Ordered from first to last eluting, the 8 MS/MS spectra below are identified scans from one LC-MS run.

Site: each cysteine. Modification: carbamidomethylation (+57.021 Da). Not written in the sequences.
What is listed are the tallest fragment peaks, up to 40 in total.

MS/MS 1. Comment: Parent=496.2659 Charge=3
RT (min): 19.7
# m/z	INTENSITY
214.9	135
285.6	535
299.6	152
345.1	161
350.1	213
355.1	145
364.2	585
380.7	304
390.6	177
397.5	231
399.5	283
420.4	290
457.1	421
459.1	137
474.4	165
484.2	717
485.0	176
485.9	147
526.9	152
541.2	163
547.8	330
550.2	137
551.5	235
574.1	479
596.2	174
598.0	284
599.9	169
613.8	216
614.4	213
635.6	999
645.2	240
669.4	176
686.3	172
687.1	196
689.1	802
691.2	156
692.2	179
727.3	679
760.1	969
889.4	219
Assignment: LKNELEADDVNVK (0.99)
Theoretical neutral mass: 1485.7675 Da
Mass error: +5.6 ppm
Cleavages seen: 6 of 12
From protein: Aspartokinase (C8U37_105124, A0A2T5IN30)
Protein positions: 369-381
Taxon: Trichococcus patagoniensis
Peak identities: y4 (459.1) | y5 +D (574.1) | y6 +D (689.1) | y6 2+ (345.1) | y7 +A (760.1) | y7 2+ (380.7) | y8 +E (889.4) | y12 2+ (687.1) | b5 (598.0) | b5 2+ (299.6) | b6 +E (727.3) | b6 2+ (364.2) | b7 2+ +A (399.5) | b8 2+ +D (457.1) | b6-H2O 2+ (355.1) | b7-H2O 2+ (390.6)

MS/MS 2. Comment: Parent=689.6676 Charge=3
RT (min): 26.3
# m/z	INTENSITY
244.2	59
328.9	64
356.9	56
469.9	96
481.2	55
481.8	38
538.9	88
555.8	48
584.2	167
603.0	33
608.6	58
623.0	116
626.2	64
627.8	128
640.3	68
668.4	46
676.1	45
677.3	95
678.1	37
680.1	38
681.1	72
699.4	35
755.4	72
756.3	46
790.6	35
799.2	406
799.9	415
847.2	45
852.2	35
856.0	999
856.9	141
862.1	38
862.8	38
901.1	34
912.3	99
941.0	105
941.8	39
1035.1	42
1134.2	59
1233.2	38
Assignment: DAGLLSM[Oxidation]ATDDPKEPTAYR (0.90)
Theoretical neutral mass: 2065.9626 Da
Mass error: +8.9 ppm
Cleavages seen: 6 of 18
From protein: Pseudouridine synthase (C8U37_12715, A0A2T5I9Y5)
Protein positions: 120-138
Taxon: Trichococcus patagoniensis
Peak identities: y8 2+ (481.2) | y9 2+ +D (538.9) | y14 2+ (799.9) | y15 2+ +L (856.0) | y16 2+ +L (912.3) | y16 3+ (608.6) | y17 2+ +G (941.0) | y17 3+ (627.8) | b4 (356.9) | b5 +L (469.9) | a7 (676.1)

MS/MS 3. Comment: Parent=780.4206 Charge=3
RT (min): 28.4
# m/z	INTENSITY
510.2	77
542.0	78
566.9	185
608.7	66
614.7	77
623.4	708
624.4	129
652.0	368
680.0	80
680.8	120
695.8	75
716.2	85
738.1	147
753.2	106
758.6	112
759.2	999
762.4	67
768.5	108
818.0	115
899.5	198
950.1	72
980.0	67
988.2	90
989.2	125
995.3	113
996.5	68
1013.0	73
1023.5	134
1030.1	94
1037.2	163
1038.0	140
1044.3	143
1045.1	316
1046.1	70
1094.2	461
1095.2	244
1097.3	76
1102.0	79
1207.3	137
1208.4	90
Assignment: HLLNKADKVLIGGGM[Oxidation]AYTFM[Oxidation]K (0.99)
Theoretical neutral mass: 2338.2177 Da
Mass error: +9.5 ppm
Cleavages seen: 11 of 20
From protein: Phosphoglycerate kinase (pgk, A0A2T5IN96)
Protein positions: 212-232
Taxon: Trichococcus patagoniensis
Peak identities: y4 (542.0) | y9 (1037.2) | y10 +G (1094.2) | y11 +I (1207.3) | y18 2+ (988.2) | y19 2+ +L (1045.1) | y20 2+ +L (1102.0) | b10 2+ (566.9) | b11 2+ +I (623.4) | b12 2+ +G (652.0) | b13 2+ +G (680.8) | b16 2+ +GM[Oxidation]A (818.0) | b17 2+ +Y (899.5) | b18 2+ +T (950.1) | b19 2+ +F (1023.5) | y6-NH3 (759.2) | y10 iso1 (1095.2) | y11 iso1 (1208.4)

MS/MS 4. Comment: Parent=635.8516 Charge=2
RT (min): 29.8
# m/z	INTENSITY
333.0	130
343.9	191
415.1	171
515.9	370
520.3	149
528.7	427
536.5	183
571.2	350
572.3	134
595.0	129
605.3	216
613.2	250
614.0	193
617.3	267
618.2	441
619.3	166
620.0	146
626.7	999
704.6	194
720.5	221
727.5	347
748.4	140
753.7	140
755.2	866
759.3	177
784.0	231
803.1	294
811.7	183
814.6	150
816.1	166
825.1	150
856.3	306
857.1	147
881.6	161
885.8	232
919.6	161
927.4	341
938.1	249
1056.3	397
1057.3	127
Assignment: DVEATPVLLDAK (0.99)
Theoretical neutral mass: 1269.6816 Da
Mass error: +5.5 ppm
Cleavages seen: 7 of 11
From protein: Large ribosomal subunit protein bL25 (rplY, A0A2T5IE17)
Protein positions: 33-44
Taxon: Trichococcus patagoniensis
Peak identities: y3 +DAK (333.0) | y7 (755.2) | y8 +T (856.3) | y9 +A (927.4) | y10 +E (1056.3) | y10 2+ (528.7) | b3 +DVE (343.9) | b4 +A (415.1) | b5 +T (515.9) | b6 +P (613.2) | b8 +VL (825.1) | b9 +L (938.1) | b6-H2O (595.0) | precursor-H2O 2+ (626.7) | y8 iso1 (857.1) | y10 iso1 (1057.3)

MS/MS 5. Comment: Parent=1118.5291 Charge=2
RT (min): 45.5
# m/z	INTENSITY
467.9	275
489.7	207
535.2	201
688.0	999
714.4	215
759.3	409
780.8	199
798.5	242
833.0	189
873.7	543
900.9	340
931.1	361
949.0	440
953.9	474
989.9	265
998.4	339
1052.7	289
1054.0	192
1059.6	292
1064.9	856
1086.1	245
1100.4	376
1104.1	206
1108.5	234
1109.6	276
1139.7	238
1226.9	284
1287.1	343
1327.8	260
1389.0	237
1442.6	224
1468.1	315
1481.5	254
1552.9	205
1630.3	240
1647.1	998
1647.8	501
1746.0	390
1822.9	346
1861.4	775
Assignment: NIGEFDSSVLNDDAAVVDGDAI (0.90)
Theoretical neutral mass: 2235.0179 Da
Mass error: +11.5 ppm
Cleavages seen: 4 of 21
From protein: L-cystine uptake protein TcyP (C8U37_104119, A0A2T5INS3)
Protein positions: 443-464
Taxon: Trichococcus patagoniensis
Peak identities: y7 (688.0) | y8 +A (759.3) | y13 (1287.1) | b9 (949.0) | b18 (1861.4) | b8-NH3 (833.0) | b9-H2O (931.1) | b16-NH3 (1630.3)

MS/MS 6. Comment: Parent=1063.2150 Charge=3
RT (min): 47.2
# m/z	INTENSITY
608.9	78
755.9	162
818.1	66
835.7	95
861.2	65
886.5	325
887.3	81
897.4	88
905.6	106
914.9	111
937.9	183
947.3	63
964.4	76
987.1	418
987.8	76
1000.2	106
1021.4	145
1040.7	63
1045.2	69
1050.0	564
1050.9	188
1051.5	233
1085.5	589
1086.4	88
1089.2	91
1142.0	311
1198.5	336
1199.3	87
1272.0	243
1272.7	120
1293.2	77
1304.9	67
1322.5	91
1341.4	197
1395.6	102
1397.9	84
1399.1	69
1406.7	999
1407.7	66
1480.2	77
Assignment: EVM[Oxidation]PATFLIAGNVGTPEAVRELENAGADATK (0.90)
Theoretical neutral mass: 3186.5867 Da
Mass error: +11.4 ppm
Cleavages seen: 13 of 30
From protein: GMP reductase (guaC, A0A2T5IK28)
Protein positions: 135-165
Taxon: Trichococcus patagoniensis
Peak identities: y16 2+ (835.7) | y17 2+ +T (886.5) | y18 2+ +G (914.9) | y19 2+ +V (964.4) | y20 2+ +N (1021.4) | y21 2+ +G (1050.0) | y22 2+ +A (1085.5) | y23 2+ +I (1142.0) | y24 2+ +L (1198.5) | y25 2+ +F (1272.0) | y26 2+ +T (1322.5) | y28 2+ +PA (1406.7) | y29 2+ +M[Oxidation] (1480.2) | y29 3+ (987.1) | b8 (905.6) | y28-H2O 2+ (1397.9) | b25-H2O 2+ (1304.9)

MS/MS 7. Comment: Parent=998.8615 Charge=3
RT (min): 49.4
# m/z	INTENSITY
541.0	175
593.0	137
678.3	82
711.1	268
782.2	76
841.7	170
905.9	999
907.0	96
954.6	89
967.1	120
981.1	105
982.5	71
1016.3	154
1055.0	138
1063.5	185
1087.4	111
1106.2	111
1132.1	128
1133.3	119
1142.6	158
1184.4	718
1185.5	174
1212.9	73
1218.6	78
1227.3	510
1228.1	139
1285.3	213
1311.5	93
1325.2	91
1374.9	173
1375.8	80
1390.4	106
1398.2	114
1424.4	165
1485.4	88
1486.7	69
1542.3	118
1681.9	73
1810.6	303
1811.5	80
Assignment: ELSYSGFSVFHDEALQPAFSAGIPVVVK (0.90)
Theoretical neutral mass: 2993.5175 Da
Mass error: +15.1 ppm
Cleavages seen: 10 of 27
From protein: Aspartokinase (C8U37_105124, A0A2T5IN30)
Protein positions: 248-275
Taxon: Trichococcus patagoniensis
Peak identities: y5 (541.0) | y7 +GI (711.1) | y8 +A (782.2) | y10 +FS (1016.3) | y11 +A (1087.4) | y12 +P (1184.4) | b15 2+ (841.7) | b16 +Q (1810.6) | b16 2+ (905.9) | b17 2+ +P (954.6) | b19 2+ +AF (1063.5) | b21 2+ +SA (1142.6) | b23 2+ +GI (1227.3) | b25 2+ +PV (1325.2) | b26 2+ +V (1374.9) | b21-H2O 2+ (1133.3) | y12 iso1 (1185.5) | b16 iso1 (1811.5)

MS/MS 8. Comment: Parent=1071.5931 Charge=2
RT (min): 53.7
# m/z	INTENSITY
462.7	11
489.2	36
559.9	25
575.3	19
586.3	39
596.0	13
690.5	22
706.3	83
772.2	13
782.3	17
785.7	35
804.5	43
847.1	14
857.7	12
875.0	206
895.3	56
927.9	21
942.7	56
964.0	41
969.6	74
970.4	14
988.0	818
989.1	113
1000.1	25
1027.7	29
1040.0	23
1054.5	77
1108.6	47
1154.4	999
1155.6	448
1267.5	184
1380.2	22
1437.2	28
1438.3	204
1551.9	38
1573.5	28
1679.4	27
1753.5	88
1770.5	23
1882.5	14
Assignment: M[Oxidation]VESELGLIPVGWEVVQLK (0.90)
Theoretical neutral mass: 2141.1442 Da
Mass error: +12.8 ppm
Cleavages seen: 3 of 18
From protein: Type I restriction enzyme S subunit (C8U37_10868, A0A2T5IL04)
Protein positions: 216-234
Taxon: Trichococcus patagoniensis
Peak identities: y5 (586.3) | y10 (1154.4) | y11 +I (1267.5) | b9 (988.0) | b8 or y16-H2O 2+ (875.0) | b9 iso1 (989.1) | y10 iso1 (1155.6)

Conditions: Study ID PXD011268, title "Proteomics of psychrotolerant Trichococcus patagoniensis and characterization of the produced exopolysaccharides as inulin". Sample organism: Trichococcus patagoniensis. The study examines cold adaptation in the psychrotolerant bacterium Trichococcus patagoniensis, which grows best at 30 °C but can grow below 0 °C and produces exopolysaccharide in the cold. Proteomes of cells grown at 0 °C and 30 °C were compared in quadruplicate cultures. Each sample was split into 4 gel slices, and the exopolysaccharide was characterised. Digestion was done with trypsin. How were the spectra acquired? On LTQ Orbitrap, using CID. The fragment scans are low resolution (about ±0.5 m/z).